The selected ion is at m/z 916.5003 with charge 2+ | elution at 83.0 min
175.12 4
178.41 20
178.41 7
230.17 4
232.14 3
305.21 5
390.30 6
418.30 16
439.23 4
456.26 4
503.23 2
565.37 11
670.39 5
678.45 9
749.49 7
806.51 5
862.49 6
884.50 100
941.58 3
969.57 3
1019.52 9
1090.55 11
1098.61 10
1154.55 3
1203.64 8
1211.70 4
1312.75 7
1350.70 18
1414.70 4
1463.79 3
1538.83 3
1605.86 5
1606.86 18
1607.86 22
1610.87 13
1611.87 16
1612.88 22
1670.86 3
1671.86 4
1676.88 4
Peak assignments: 884.50 (p-64^2), 1350.70 (y12-64), 418.30 (b1), 1090.55 (y10-64), 565.37 (b2), 1098.61 (b7), 678.45 (b3), 1019.52 (y9-64), 1203.64 (y11-64), 749.49 (b4), 1312.75 (b9), 390.30 (a1), 305.21 (whole tag), 806.51 (b5), 670.39 (y6-64), 1211.70 (b8), 175.12 (y1), 1414.70 (y12), 456.26 (y4-64), 969.57 (b6), 1154.55 (y10), 941.58 (a6), 503.23 (y4-17)
Match: [TMTpro]-LFLAGYELTPTM[Oxidation]R
ID confidence: 0.99
Also possible: none found
PTMs: a TMTpro tag on the N-terminus and oxidation on M12
Elemental formula: C78[13C]7H135N17[15N]2O23S
Precursor mass error: -0.8 ppm
Intensity explained: 62%
Backbone bonds with an ion: 10 of 12
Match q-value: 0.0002
Protein match: Vacuolar protein sorting-associated protein 26B (VPS26B, Q4G0F5)
Measured neutral mass: 1830.986 Da
Order taken from the database: P10-M12

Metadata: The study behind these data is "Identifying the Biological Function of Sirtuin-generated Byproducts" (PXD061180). Derived from Homo sapiens. The sample: strain: HCT116; material: cell lysate; extract: soluble fraction after 48-58 °C heat gradient; multiplexed treatments: water control, O-acetyl-ADP-ribose, ADP-ribose, nicotinamide, NAD, AMP (1 mM each). Peptides were produced with trypsin as the protease. Tandem mass spectra were obtained on Orbitrap Fusion Lumos by means of HCD fragmentation.